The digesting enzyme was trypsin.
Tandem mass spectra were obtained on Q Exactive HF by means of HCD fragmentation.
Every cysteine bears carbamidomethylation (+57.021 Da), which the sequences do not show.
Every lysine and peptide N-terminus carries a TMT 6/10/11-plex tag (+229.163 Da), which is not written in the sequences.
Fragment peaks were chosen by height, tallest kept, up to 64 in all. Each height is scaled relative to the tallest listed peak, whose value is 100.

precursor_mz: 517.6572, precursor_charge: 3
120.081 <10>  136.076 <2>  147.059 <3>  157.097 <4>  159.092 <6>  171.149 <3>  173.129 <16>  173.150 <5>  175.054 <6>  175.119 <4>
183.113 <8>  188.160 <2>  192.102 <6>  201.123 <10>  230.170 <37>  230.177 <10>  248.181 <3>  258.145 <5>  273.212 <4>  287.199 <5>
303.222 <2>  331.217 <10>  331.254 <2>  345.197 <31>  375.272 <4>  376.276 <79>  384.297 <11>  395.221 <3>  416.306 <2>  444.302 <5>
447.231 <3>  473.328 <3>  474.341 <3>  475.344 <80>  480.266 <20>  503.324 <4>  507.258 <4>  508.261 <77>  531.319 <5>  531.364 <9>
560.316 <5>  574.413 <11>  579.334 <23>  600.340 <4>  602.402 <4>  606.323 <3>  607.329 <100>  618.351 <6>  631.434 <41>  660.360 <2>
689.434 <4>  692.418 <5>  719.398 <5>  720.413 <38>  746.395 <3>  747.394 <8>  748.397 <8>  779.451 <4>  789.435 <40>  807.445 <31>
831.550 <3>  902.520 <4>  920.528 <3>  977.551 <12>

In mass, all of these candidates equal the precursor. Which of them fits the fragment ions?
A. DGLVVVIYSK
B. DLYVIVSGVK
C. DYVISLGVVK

Choice C (DYVISLGVVK). Matched b and y fragment ions: 2 for A, 5 for B and 12 for C.

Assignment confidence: 99%
Assigned peaks: {"b3+": 607.329, "y2+": 475.344, "y1+": 376.276, "b2+": 508.261, "y4+": 631.434, "b5-H2O+": 789.435, "b4+": 720.413, "tag ion": 230.170, "b1+": 345.197, "b5+": 807.445, "a3+": 579.334, "a2+": 480.266, "int(IS-CO)": 173.129, "b7+": 977.551, "y3+": 574.413, "int(IS)": 201.123, "int(IS-H2O)": 183.113, "a4+": 692.418, "int(SLG)": 258.145, "a5+": 779.451, "b6-H2O+": 902.520, "int(GV)": 157.097, "y6+": 831.550, "b6+": 920.528, "Y immonium": 136.076}